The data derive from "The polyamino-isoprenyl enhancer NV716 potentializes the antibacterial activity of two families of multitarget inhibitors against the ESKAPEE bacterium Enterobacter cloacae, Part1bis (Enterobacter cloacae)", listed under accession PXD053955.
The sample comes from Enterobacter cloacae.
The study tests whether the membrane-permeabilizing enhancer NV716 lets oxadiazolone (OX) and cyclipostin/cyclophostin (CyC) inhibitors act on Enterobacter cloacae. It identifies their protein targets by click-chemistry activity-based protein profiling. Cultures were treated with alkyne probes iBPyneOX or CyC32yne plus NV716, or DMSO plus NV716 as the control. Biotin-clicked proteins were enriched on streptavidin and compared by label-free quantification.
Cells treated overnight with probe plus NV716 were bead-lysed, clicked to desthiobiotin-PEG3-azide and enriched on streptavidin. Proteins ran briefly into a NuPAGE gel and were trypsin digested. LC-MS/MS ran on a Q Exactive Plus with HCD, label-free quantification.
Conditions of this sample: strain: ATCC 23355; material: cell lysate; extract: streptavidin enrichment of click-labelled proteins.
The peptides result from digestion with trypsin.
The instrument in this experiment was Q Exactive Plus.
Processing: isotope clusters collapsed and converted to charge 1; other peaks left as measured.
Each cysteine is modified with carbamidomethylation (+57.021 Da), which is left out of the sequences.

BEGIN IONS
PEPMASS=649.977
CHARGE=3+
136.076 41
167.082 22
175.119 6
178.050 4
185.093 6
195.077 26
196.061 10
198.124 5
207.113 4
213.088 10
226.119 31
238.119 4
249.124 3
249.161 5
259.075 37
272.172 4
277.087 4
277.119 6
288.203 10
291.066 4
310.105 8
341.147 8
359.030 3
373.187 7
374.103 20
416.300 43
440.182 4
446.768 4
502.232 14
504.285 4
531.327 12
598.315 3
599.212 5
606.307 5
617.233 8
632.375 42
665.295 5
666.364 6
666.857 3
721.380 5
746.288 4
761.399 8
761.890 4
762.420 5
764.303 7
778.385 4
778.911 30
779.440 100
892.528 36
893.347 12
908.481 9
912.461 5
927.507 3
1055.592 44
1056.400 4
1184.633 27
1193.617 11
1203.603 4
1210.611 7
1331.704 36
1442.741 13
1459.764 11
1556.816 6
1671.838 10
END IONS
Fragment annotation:
779.440 y6
1055.592 y8
416.300 y3
632.375 y5
136.076 imm(Y)
259.075 b2-H2O
1331.704 y10
892.528 y7
226.119 PQ internal
778.911 y12^2+
1184.633 y9
374.103 b3-H2O
502.232 PQFE internal
1442.741 y11-NH3
531.327 y4
1459.764 y11
213.088 b2-CH4SO
1671.838 y13
341.147 DPQ internal
373.187 PQF internal
764.303 b6
277.119 FE internal
1556.816 y12
599.212 b5-H2O
665.295 PQFEY internal
198.124 PQ-CO internal
721.380 y11-H2O^2+
762.420 y6-NH3
746.288 b6-H2O
1056.400 b8
277.087 b2
446.768 y7^2+
440.182 FEY internal
249.124 FT internal
Proposed peptides:
1. EM(ox)DPQFEYLFTDLRK	high, 99%
Modifications: oxidation on M2; Elemental formula: C88H130N20O28S; Monoisotopic mass: 1946.9084 Da; Backbone bonds with an ion: 11 of 14; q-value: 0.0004; Precursor neutral mass: 1946.909 Da